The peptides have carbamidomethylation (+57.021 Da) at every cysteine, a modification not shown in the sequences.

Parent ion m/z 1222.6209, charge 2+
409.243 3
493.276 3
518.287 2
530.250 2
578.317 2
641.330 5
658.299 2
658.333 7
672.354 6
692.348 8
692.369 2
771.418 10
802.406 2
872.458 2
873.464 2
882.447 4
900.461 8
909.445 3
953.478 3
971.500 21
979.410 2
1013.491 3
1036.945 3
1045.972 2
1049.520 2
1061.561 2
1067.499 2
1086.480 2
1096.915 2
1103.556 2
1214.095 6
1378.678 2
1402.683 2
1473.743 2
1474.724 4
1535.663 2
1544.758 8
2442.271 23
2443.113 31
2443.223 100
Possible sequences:
1. VAASLSEIEAPLDEDIVSSTEIR (90%)
Mods: none
Calculated mass: 2443.2330 Da
Error: -2.3 ppm
Bonds covered: 6 of 22
Protein match: Microtubule-associated protein 4 (MAP4, P36225)
Species: Bos taurus
Annotation:
- y4, 518.287
- y6, 692.348
- y13, 1473.743
- y14, 1544.758
- b7, 658.333
- b8, 771.418
- b9, 900.461
- b10, 971.500
- y19-H2O++, 1049.520
- b9-H2O, 882.447
- b10-H2O, 953.478
- a9, 872.458
- parent-NH3++, 1214.095

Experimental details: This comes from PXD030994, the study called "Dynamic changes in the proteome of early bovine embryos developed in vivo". Sample: Bos taurus. The study follows proteome changes across preimplantation development of bovine embryos produced in vivo in superovulated, inseminated donor cows. Pools of embryos at successive stages (8-12 cell, morula, compact morula, blastocyst in these runs) were compared by label-free spectral counting, with pairwise comparisons between consecutive stages. Recorded for this sample: strain: Holstein (donor dams); material: pooled embryos; setting: developed in vivo; time: blastocyst. enzyme=trypsin. Note that the instrument was timsTOF Pro.